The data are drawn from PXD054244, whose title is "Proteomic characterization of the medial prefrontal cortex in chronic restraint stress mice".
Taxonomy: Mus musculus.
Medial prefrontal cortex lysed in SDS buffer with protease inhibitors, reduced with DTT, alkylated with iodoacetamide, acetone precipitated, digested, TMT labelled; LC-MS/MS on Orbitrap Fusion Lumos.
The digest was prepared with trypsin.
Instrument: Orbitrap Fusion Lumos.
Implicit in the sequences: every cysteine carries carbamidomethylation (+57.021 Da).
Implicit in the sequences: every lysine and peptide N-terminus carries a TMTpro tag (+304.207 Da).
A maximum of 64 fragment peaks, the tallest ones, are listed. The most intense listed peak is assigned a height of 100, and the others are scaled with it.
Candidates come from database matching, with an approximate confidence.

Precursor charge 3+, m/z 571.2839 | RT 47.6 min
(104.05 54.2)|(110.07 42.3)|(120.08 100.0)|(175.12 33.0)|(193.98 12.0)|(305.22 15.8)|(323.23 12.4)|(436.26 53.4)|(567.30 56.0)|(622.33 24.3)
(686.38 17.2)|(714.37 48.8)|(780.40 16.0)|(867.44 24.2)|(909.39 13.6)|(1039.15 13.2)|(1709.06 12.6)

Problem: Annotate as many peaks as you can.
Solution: 175.12 -> y1, 622.33 -> y5, 780.40 -> y7, 867.44 -> y8, 436.26 -> b1, 567.30 -> b2, 714.37 -> b3, 686.38 -> a3, 104.05 -> imm. M, 120.08 -> imm. F, 305.22 -> whole tag

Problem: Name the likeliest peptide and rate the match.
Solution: {"MMFMSSATAFQR": "confident"}

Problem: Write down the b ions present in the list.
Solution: b1, b2 and b3.